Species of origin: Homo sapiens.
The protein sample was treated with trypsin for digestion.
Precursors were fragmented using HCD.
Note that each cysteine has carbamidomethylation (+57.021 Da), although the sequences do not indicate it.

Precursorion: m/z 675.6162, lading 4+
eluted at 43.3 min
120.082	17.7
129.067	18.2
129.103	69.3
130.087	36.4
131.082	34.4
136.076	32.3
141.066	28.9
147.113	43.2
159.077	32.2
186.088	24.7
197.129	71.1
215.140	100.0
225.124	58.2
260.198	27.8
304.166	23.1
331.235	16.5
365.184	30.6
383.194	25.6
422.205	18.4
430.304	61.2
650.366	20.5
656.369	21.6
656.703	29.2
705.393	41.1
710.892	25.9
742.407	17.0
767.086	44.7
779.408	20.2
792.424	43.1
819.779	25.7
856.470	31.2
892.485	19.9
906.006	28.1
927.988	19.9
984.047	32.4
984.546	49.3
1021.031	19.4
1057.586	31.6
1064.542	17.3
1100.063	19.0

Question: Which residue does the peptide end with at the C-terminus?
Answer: Lysine, i.e. K.

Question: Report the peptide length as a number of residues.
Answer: Length: 24 residues.

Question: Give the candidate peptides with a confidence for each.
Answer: ELGTGQFGVVKYGKWRGQYDVAIK
Assignment confidence: high

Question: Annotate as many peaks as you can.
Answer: 215.140 [a2]; 129.103 [y1-H2O]; 430.304 [y4]; 225.124 [b2-H2O]; 984.546 [y17^2+ isotope]; 767.086 [y20^3+]; 147.113 [y1]; 792.424 [y13^2+]; 705.393 [y18^3+]; 130.087 [y1-NH3]; 131.082 [internal-GT-CO]; 984.047 [y17^2+]; 136.076 [immonium Y]; 159.077 [internal-GT]; 1057.586 [y18^2+]; 856.470 [y14^2+]; 656.703 [y17^3+ isotope]; 141.066 [internal-GT-H2O]; 906.006 [y15^2+]; 260.198 [y2]; 710.892 [y12^2+]; 819.779 [y22^3+]; 383.194 [b4-H2O]; 186.088 [internal-GQ]; 304.166 [internal-FGV]; 656.369 [y17^3+]; 120.082 [immonium F]; 331.235 [y3]

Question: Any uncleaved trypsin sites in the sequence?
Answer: 3 altogether: after K11, K14 and R16.

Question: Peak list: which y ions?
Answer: y1, y2, y3, y4, y12, y13, y14, y15, y17, y18, y20 and y22.

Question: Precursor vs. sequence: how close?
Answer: Calculation gives m/z 675.6131, hence an error of +4.7 ppm.

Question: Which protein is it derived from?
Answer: Tyrosine-protein kinase BTK (BTK, Q06187), residues 407 to 430.